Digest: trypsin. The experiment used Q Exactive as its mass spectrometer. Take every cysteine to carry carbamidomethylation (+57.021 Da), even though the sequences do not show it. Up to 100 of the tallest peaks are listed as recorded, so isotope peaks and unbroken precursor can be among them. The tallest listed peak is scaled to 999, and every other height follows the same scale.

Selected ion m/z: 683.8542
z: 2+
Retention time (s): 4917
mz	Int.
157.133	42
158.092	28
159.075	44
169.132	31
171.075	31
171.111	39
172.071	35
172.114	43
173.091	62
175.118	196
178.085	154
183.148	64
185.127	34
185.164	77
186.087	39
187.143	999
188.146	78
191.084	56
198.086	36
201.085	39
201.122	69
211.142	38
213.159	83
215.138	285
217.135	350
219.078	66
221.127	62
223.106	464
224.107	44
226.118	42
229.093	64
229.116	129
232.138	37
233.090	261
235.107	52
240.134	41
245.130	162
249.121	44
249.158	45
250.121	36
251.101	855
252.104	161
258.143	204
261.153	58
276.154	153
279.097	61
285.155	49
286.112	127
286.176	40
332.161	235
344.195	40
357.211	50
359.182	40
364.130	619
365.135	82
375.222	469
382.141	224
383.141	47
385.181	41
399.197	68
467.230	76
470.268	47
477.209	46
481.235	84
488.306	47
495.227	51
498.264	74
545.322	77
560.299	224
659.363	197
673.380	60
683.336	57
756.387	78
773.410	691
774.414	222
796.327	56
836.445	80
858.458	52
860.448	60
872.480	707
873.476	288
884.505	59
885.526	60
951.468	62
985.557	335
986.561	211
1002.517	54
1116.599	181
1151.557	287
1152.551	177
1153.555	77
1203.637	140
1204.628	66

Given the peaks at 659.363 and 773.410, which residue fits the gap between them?
A residue mass of 114.043, that of asparagine (N), matches the observed gap of 114.047.

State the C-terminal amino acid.
Residue: lysine (K).

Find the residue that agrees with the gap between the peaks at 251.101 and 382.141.
Here the gap is 131.040, a match for methionine (M) with its residue mass of 131.040.

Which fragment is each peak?
171.111,internal GI
172.071,internal NG
185.164,internal LV-CO
191.084,internal SM-CO
201.122,internal VE-CO
213.159,internal LV
217.135,internal ML-CO
219.078,internal SM
223.106,a2
224.107,a2 13C
229.093,internal NN
229.116,internal VE
233.090,b2-H2O
245.130,internal ML
251.101,b2
252.104,b2 13C
258.143,y2-H2O
276.154,y2
285.155,internal NGI
286.112,internal NNG
332.161,internal SML
344.195,internal MLV
357.211,y3-H2O
364.130,b3-H2O
365.135,b3-H2O 13C
375.222,y3
382.141,b3
383.141,b3 13C
385.181,internal VNNG
399.197,internal NNGI
467.230,a4
477.209,b4-H2O
488.306,y4
495.227,b4
545.322,y5
659.363,y6
756.387,y7-NH3
773.410,y7
774.414,y7 13C
872.480,y8
873.476,y8 13C
985.557,y9
986.561,y9 13C
1116.599,y10
1203.637,y11

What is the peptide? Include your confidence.
YSMLVNNGIVEK
P(correct): 0.99

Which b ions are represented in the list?
b2, b3 and b4.